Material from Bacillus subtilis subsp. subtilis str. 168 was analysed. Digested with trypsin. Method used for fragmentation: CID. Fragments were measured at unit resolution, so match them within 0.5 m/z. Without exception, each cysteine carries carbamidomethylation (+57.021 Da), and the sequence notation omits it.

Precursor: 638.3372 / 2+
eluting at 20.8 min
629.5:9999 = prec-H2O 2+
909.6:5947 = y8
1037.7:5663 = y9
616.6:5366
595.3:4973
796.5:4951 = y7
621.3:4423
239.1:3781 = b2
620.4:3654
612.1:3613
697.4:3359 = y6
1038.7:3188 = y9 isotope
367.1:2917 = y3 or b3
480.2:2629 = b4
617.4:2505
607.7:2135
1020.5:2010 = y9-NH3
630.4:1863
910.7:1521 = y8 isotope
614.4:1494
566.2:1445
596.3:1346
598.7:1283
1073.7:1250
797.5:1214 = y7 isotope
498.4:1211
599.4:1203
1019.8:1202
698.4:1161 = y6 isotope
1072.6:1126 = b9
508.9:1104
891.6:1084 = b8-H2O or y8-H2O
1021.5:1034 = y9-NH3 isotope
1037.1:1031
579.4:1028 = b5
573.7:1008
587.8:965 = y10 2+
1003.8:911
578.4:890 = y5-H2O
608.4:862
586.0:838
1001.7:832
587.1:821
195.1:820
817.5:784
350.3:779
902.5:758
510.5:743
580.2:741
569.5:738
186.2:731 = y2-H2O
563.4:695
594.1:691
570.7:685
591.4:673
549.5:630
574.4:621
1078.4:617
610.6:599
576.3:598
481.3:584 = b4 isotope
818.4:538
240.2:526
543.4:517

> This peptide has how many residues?
Peptide length = 11 residues.

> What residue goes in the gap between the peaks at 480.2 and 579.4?
A gap of 99.2 fits valine (V), residue mass 99.1.

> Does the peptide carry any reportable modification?
No reportable modification.

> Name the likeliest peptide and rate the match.
  THQIVTTQYGK (confidence 99%)